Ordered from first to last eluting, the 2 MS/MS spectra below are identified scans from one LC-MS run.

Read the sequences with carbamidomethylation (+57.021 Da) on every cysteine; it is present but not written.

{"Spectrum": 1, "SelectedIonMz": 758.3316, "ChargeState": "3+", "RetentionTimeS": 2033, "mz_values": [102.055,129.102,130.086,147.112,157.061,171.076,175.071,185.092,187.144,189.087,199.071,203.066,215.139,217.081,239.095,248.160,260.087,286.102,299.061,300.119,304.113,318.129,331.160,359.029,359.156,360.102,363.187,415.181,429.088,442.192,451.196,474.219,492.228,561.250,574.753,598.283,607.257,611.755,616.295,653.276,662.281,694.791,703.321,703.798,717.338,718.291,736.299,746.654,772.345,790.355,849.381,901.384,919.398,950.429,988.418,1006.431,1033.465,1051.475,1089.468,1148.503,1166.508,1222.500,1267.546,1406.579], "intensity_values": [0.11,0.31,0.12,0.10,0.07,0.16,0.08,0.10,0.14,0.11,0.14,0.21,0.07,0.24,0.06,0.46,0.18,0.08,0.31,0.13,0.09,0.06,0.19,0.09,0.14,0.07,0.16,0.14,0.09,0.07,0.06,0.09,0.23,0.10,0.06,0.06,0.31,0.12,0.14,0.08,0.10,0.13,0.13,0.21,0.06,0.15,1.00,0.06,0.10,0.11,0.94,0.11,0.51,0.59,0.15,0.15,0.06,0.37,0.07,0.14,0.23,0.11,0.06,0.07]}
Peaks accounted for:
147.112	y1 +K
248.160	y2 +T
363.187	y3 +D
492.228	y4 +E
607.257	y5 +D
736.299	y6 +E
849.381	y7 +I
950.429	y8 +T
1051.475	y9 +T
1166.508	y10 +N(+0.98)
1267.546	y11 +T
203.066	b2 +SD
260.087	b3 +G
359.156	b4 +V
616.295	b6 +KE
703.321	b7 +S
790.355	b8 +S
919.398	b9 +E
1006.431	b10 +S
1222.500	b12 +TN(+0.98)
611.755	b12^2
662.281	b13^2 +T
129.102	y1-H2O
130.086	y1-NH3
474.219	y4-H2O
718.291	y6-H2O
1033.465	y9-H2O
1148.503	y10-H2O
574.753	y10-H2O^2
598.283	b6-H2O
772.345	b8-H2O
901.384	b9-H2O
451.196	b9-H2O^2
988.418	b10-H2O
1089.468	b11-H2O
653.276	b13-H2O^2
1406.579	b14-H2O
703.798	b14-H2O^2
175.071	a2
331.160	a4
171.076	int(ST-H2O)
187.144	int(TI-CO)
189.087	int(ST)
199.071	int(ES-H2O)
215.139	int(TI)
217.081	int(ES)
286.102	int(ESS-H2O)
300.119	int(EST-H2O)
304.113	int(ESS)
318.129	int(EST)
360.102	int(DED)
102.055	imm(E)
Ranked matches:
1) SDGVKESSESTN(+0.98)TTIEDEDTK: 99%

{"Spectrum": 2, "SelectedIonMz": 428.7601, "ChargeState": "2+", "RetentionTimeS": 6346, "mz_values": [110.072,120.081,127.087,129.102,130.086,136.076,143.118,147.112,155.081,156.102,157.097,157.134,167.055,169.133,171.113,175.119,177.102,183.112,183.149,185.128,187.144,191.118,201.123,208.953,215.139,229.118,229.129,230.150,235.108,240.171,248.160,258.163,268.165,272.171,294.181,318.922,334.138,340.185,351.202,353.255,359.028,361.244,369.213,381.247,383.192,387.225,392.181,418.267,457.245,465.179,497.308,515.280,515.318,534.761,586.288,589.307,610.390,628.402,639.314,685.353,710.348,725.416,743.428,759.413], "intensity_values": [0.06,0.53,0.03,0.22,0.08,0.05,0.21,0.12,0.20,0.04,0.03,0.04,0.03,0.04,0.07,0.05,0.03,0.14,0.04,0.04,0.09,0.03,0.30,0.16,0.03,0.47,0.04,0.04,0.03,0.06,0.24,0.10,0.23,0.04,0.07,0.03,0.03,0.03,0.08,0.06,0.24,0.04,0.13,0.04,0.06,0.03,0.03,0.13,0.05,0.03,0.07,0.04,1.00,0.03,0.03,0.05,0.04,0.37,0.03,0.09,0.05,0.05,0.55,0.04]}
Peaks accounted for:
147.112	y1 +K
248.160	y2 +T
361.244	y3 +I
418.267	y4 +G
515.318	y5 +P
258.163	y5^2
628.402	y6 +L
743.428	y7 +D
229.118	b2 +ID
129.102	y1-H2O
130.086	y1-NH3
230.150	y2-H2O
497.308	y5-H2O
610.390	y6-H2O
725.416	y7-H2O
201.123	a2
127.087	int(PG-CO)
143.118	int(GI-CO)
155.081	int(PG)
171.113	int(GI)
187.144	int(IT-CO)
215.139	int(IT)
268.165	int(LPG)
369.213	int(PGIT)
381.247	int(LPGI)
383.192	int(DLPG)
Ranked matches:
1) IDLPGITK: 99%

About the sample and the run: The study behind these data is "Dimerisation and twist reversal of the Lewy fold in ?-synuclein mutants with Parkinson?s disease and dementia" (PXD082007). The material is from Homo sapiens. The sample: material: brain; extract: sarkosyl-insoluble fraction; clinical group: Parkinson's disease; method: label-free LC-MS/MS, Q Exactive Plus. Protease for the digest: trypsin. The fragments were produced by HCD.